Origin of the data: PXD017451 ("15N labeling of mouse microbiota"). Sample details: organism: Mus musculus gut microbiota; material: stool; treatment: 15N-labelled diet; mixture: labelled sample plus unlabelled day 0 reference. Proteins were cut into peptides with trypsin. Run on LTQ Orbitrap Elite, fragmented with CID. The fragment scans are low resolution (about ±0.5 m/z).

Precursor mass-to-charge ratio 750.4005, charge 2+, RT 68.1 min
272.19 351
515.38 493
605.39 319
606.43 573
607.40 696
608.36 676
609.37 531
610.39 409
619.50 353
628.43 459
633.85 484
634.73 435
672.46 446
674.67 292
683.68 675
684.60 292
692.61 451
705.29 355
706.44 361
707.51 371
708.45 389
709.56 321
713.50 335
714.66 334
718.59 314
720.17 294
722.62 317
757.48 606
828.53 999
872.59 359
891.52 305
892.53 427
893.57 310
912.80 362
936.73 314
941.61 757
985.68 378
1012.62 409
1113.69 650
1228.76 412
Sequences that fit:
  C[Carbamidomethyl]LITALAELNEPR (confident)
PTMs: carbamidomethylation on C1
Elemental formula: C64H110N18O21S
Monoisotopic mass: 1498.7814 Da
Share of listed intensity explained: 36%
Cleavages seen: 8 of 12
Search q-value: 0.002
Cleavage: one end was not made by the enzyme
Order not fixed by the main ion series: C1-I3, N10-E11, P12-R13
Labelled peaks:
828.53 → y7
941.61 → y8
1113.69 → y10
757.48 → y6
515.38 → y4
628.43 → y5
672.46 → b6
1228.76 → b11
1012.62 → y9
985.68 → b9
872.59 → b8
272.19 → y2